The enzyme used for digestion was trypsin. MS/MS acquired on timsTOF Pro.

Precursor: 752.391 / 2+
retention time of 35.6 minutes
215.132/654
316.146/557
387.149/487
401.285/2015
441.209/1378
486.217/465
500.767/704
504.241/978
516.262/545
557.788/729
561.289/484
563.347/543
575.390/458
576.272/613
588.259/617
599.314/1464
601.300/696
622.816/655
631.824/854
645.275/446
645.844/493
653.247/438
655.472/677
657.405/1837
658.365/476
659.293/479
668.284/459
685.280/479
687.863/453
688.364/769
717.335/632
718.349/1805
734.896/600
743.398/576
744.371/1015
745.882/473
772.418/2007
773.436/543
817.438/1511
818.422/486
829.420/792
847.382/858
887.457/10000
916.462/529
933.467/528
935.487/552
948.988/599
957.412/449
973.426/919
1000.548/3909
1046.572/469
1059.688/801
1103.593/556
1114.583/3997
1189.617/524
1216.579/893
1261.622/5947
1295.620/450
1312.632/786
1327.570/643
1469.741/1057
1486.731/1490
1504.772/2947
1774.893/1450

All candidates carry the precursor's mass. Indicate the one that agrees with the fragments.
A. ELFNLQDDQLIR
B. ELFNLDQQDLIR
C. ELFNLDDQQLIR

C. Looking at matched b and y ions, we get 9 for A, 10 for B and 12 for C.

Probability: 99%
Interpreted peaks: 887.457 [y7], 1114.583 [y9], 1000.548 [y8], 401.285 [y3], 772.418 [y6], 657.405 [y5], 599.314 [b5-H2O], 504.241 [b4], 1216.579 [b10], 847.382 [b7], 1312.632 [b11-NH3], 557.788 [y9²⁺], 500.767 [y8²⁺], 622.816 [y10-NH3²⁺], 743.398 [precursor-H2O²⁺], 687.863 [y11²⁺]